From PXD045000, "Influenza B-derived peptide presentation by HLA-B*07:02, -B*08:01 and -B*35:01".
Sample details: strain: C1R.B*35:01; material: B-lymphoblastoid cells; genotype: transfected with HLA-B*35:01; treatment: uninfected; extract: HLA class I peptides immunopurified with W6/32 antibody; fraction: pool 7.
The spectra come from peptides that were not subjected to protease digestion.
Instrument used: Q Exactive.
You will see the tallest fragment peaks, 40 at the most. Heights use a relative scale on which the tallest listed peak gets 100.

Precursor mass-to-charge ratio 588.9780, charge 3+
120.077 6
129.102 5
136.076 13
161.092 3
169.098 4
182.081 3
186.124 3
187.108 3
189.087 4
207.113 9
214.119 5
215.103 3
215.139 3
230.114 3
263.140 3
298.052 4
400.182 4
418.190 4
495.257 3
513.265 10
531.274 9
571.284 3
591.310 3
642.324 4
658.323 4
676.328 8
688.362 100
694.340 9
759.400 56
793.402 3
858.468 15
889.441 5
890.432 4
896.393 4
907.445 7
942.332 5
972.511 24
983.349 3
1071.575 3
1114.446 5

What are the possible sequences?
STQTLYVNVAPRDTTV, very strong, 99%

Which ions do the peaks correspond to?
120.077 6 none
129.102 5 none
136.076 13 imm. Y
161.092 3 a2
169.098 4 internal-AP
182.081 3 none
186.124 3 internal-VN-CO
187.108 3 none
189.087 4 b2
207.113 9 none
214.119 5 internal-VN
215.103 3 none
215.139 3 internal-TL
230.114 3 internal-TQ
263.140 3 internal-YV
298.052 4 none
400.182 4 b4-H2O
418.190 4 b4
495.257 3 none
513.265 10 b5-H2O
531.274 9 b5
571.284 3 internal-PRDTT
591.310 3 y5
642.324 4 none
658.323 4 none
676.328 8 b6-H2O
688.362 100 y6
694.340 9 b6
759.400 56 y7
793.402 3 b7
858.468 15 y8
889.441 5 b8-H2O
890.432 4 b8-NH3
896.393 4 none
907.445 7 b8
942.332 5 none
972.511 24 y9
983.349 3 none
1071.575 3 y10
1114.446 5 none